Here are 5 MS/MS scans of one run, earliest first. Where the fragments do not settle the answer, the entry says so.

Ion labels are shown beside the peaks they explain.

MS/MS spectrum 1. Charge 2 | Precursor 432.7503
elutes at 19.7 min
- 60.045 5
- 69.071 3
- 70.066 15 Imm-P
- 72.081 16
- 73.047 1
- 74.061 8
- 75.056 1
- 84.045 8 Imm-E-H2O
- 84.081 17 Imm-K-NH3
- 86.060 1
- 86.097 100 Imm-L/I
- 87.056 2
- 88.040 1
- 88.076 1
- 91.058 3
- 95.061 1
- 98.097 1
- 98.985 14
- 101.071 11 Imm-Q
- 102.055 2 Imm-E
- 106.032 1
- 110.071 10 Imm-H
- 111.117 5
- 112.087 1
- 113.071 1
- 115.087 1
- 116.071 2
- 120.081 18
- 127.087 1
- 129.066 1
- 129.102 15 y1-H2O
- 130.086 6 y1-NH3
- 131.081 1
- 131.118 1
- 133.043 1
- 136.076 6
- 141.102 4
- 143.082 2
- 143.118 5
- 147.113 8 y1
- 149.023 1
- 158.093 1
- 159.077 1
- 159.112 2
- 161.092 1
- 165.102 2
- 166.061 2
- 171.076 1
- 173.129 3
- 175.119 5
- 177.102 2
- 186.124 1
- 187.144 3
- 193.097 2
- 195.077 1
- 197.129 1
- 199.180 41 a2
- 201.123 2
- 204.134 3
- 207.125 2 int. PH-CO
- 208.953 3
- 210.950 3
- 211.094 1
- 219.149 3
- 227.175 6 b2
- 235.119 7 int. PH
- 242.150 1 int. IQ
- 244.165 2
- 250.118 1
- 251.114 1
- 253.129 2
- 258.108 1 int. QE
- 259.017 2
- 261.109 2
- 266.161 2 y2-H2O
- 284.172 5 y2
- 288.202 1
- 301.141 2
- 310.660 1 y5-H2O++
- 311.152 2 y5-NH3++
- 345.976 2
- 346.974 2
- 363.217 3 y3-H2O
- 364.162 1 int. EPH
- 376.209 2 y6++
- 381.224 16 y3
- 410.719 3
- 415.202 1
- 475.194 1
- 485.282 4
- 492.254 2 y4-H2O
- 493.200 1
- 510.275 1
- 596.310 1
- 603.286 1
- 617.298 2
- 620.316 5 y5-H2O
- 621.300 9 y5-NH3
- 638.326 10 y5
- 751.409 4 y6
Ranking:
  LIQEPHK [99%]
Elemental formula: C39H65N11O11
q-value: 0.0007
Residues whose order the peaks leave open: Q3-E4

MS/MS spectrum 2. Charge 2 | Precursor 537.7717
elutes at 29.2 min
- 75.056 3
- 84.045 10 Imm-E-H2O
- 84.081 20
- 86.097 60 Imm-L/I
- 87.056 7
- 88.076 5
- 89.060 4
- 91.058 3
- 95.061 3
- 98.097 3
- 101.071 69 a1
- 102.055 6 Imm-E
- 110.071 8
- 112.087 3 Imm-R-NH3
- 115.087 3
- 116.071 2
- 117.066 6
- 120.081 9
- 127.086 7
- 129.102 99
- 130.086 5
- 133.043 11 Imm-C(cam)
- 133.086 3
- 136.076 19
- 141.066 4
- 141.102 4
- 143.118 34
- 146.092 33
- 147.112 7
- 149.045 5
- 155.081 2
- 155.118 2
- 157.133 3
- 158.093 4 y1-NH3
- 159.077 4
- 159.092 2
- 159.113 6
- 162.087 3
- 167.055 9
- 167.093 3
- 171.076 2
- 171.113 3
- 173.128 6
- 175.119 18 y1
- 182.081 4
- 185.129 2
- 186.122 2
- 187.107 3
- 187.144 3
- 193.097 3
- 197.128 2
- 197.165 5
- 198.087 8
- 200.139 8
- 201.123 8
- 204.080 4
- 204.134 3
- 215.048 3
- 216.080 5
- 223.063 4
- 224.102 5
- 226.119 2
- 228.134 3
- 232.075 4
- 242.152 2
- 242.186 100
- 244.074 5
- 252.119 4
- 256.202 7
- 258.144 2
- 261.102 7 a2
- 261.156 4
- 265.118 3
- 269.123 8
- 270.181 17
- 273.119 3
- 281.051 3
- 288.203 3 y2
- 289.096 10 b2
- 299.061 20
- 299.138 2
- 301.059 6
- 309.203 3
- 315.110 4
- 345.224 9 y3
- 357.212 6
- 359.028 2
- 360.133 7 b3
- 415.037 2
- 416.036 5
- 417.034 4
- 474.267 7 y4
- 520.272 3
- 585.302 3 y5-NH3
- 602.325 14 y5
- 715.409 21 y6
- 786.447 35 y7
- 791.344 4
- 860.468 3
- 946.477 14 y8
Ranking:
  (+57.02)-AC(+57.02)ALQEGLR [90%]
Elemental formula: C43H75N15O15S
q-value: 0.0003
Residues whose order the peaks leave open: none

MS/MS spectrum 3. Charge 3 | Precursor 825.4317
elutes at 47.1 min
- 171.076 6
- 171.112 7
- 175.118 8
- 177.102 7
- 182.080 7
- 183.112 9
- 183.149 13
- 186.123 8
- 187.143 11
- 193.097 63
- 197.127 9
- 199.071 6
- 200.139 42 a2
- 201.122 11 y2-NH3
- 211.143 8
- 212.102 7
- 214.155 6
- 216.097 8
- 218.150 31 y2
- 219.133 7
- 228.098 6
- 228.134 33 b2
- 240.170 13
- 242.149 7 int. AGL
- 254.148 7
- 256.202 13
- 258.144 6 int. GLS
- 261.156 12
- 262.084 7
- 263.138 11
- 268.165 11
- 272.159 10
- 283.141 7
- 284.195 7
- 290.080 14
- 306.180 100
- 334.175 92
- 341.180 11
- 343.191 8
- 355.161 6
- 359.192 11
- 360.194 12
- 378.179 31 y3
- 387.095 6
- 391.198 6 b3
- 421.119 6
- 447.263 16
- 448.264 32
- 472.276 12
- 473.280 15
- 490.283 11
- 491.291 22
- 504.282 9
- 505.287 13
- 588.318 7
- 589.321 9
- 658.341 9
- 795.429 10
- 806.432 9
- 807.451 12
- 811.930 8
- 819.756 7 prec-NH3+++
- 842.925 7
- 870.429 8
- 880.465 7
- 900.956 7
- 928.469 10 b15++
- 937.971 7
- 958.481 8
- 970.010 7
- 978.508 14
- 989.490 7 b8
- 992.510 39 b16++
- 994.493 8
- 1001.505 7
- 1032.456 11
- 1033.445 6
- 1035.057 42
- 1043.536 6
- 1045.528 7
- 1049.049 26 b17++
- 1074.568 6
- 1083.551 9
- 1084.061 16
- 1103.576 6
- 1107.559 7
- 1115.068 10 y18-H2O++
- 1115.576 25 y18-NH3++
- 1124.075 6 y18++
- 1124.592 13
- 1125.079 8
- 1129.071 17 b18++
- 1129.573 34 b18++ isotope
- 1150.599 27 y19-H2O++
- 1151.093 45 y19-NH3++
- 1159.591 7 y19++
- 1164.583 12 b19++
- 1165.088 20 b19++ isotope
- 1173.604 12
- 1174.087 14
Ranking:
  (+57.02)-VAYWRQAGLSYIRFSQIC(+57.02)AK [35%]

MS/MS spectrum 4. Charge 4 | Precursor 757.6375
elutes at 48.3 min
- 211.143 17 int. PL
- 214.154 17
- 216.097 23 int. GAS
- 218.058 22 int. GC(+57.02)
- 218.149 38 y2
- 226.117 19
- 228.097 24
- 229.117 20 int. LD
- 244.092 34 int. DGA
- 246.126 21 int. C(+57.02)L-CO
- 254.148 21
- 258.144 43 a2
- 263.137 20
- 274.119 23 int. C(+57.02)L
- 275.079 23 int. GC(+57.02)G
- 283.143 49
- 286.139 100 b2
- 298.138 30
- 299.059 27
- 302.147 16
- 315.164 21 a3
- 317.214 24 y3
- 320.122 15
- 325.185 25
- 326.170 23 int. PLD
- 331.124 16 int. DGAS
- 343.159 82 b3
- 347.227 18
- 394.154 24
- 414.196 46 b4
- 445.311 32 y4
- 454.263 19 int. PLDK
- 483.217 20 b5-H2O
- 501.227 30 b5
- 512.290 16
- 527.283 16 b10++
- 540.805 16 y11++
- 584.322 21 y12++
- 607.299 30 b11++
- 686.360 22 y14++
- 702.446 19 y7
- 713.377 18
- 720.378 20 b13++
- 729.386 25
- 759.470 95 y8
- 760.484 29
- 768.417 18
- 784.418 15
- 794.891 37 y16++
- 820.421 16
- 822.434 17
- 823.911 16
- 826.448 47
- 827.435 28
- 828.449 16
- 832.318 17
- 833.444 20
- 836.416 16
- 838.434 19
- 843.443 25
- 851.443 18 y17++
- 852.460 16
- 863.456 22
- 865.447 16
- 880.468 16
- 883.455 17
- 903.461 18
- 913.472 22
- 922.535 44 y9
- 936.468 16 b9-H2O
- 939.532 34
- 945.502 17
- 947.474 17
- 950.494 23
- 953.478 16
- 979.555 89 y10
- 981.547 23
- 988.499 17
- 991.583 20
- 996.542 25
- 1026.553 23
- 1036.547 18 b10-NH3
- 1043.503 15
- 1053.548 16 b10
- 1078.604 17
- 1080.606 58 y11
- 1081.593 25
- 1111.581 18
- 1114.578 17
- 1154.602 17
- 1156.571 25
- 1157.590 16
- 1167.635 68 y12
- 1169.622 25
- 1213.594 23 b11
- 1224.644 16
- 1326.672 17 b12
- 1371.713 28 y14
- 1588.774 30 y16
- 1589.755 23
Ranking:
  (+57.02)-IDGASPLDKVC(+57.02)LIGC(+57.02)GFSTGYGSAVKVAK [65%]

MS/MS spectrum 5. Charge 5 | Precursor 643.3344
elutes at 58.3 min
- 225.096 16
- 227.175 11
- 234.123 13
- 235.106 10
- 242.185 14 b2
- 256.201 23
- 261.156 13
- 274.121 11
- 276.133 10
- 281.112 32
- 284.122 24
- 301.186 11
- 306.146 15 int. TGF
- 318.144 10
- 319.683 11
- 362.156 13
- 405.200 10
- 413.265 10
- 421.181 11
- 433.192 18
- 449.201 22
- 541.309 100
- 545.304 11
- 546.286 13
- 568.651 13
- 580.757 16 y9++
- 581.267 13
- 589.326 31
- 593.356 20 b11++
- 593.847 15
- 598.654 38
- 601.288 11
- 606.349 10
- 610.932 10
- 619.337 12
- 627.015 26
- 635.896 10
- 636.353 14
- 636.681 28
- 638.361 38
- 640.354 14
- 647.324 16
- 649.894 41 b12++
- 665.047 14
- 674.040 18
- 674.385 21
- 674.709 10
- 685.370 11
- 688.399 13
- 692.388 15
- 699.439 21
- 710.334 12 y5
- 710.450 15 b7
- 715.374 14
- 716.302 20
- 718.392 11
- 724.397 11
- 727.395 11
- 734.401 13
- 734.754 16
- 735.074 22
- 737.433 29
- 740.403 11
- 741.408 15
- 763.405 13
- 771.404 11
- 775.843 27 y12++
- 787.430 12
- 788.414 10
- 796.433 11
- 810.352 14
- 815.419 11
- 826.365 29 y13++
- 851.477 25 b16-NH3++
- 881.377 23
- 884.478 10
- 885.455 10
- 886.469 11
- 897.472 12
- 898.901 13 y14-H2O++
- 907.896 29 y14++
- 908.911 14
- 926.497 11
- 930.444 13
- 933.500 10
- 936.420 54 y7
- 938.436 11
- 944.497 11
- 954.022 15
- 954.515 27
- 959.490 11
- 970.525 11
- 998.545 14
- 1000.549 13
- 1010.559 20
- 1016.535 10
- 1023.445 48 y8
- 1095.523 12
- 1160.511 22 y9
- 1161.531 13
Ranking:
  IKQGLGLKFAELVYTGFWHSPEC(+57.02)EFVR with an M+1 precursor [90%]
Elemental formula: C151H223N37O39S
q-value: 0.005
Residues whose order the peaks leave open: I1-K2, Q3-L7, K8-E11, G16-W18, P21-E22, C23-R27

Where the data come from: Runs compare knockout and wild-type samples across two acquisition batches. The later batch pairs liver and lung samples from individual knockout and wild-type animals; the earlier batch splits samples into H and L groups. Recorded for this sample: material: liver. The protein sample was treated with trypsin for digestion. Fragmentation by HCD.